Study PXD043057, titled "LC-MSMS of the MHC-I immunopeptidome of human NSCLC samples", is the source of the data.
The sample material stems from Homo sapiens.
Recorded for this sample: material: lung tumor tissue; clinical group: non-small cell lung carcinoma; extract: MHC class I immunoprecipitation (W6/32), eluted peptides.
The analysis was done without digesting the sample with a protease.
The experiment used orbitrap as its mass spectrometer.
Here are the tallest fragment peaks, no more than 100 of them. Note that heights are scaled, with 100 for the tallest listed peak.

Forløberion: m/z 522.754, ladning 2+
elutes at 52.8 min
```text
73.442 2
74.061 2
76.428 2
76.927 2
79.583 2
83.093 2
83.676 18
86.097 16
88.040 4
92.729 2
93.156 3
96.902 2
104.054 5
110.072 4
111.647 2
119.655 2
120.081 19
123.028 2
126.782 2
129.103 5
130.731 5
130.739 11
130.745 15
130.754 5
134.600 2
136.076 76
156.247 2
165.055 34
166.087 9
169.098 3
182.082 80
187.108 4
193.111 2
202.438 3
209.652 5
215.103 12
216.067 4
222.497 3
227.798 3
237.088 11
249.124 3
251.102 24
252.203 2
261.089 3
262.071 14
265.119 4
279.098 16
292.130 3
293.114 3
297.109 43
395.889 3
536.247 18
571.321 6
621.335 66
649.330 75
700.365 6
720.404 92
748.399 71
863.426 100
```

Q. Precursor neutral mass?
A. 1043.493 Da = 2 × (m/z − 1.00728).

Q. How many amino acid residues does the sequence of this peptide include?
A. Residues: 8.

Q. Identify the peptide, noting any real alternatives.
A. YERSIVDY
Reliability: very high

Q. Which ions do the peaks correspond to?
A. 86.097: imm. L/I, 88.040: imm. D, 136.076: imm. Y, 182.082: y1, 187.108: VD-CO internal, 215.103: VD internal, 265.119: a2, 279.098: y2-H2O, 293.114: b2, 297.109: y2, 536.247: b4, 621.335: a5, 649.330: b5, 720.404: a6, 748.399: b6, 863.426: b7

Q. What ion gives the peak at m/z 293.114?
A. That peak, m/z 293.114, is b2: the first 2 residues (YE), charge 1+.

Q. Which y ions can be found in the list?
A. y1 and y2.